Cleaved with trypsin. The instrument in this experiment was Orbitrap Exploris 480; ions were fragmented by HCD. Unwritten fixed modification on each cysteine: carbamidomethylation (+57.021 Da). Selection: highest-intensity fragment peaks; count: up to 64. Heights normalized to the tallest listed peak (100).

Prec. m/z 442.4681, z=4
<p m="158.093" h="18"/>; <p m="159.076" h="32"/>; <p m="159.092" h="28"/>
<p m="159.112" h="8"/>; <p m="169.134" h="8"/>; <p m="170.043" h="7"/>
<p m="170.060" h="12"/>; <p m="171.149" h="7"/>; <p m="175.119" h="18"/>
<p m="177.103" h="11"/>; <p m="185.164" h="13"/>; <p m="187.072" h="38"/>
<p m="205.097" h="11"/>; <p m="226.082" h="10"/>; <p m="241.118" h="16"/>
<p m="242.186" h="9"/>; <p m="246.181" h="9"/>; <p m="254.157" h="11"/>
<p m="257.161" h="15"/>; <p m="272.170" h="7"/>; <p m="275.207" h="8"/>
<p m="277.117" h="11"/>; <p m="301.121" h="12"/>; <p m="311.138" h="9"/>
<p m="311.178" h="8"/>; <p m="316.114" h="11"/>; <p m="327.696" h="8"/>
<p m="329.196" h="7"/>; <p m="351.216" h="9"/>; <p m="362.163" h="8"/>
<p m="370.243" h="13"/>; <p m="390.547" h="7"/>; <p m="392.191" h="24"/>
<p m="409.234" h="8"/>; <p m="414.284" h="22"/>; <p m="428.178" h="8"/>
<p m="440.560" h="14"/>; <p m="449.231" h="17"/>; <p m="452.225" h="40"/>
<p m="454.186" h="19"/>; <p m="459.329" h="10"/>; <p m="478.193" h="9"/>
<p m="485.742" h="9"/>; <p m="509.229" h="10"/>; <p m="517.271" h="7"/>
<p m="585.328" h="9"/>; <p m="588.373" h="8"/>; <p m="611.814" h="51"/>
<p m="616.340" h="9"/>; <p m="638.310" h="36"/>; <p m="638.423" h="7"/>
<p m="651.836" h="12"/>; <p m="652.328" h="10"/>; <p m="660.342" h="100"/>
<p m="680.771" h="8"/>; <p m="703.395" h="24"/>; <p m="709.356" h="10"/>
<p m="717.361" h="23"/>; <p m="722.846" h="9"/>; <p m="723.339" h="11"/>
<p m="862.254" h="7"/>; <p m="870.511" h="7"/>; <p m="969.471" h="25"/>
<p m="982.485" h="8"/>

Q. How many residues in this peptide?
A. Residues: 15.

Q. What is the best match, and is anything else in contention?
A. FGENPPRPPHWGGYR
Reliability: confident, 99%

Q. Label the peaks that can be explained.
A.
- 158.093: y(1)-NH3
- 159.076: int(GE-CO)
- 159.092: W immonium
- 175.119: y(1)
- 177.103: a(2)
- 187.072: int(GE)
- 205.097: b(2)
- 351.216: int(PPR)
- 440.560: y(11) 3+
- 452.225: y(4)
- 585.328: int(PRPPH)
- 611.814: y(10) 2+
- 638.310: y(5)
- 660.342: y(11) 2+
- 717.361: y(12) 2+
- 969.471: y(8)

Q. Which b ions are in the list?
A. b2.

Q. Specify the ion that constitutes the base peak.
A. The annotation at m/z 660.342 is y(11) 2+, which stands for the last 11 residues (PPRPPHWGGYR), charge 2+.

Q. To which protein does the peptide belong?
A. Pyridoxine/pyridoxamine 5'-phosphate oxidase (pdxH, Q1LK07), residues 161 to 175.